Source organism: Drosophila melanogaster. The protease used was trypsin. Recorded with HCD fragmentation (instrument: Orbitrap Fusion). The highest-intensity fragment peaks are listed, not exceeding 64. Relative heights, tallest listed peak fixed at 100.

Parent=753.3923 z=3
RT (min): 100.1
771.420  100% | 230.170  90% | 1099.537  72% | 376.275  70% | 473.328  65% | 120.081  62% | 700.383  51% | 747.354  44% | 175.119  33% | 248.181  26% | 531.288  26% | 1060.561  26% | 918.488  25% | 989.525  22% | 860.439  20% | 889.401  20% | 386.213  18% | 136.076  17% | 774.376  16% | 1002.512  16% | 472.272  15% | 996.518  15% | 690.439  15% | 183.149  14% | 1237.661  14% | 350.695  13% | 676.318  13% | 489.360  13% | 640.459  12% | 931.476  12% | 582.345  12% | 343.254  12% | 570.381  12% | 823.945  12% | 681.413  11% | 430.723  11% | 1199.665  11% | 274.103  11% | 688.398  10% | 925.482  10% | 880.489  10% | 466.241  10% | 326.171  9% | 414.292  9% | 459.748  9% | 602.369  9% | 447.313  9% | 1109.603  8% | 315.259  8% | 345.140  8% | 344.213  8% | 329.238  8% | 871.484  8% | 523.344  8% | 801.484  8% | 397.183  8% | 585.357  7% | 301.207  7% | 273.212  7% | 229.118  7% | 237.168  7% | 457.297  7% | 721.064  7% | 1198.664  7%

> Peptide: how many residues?
18 amino acid residues.

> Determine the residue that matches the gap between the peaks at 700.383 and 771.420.
Observed 71.037, residue mass 71.037, matched to alanine (A).

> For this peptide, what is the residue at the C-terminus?
That is arginine (R).

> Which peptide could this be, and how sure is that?
(tmt)-NQLDAFAAVPLDQDLQDR - 0.99

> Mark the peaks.
771.420 (b_5); 230.170 (cleaved tag); 1099.537 (y_9); 120.081 (imm F); 700.383 (b_4); 175.119 (y_1); 531.288 (y_4); 1060.561 (b_8); 918.488 (b_6); 989.525 (b_7); 889.401 (y_7); 774.376 (y_6); 472.272 (b_2); 326.171 (int. PLD); 344.213 (b_1); 585.357 (b_3)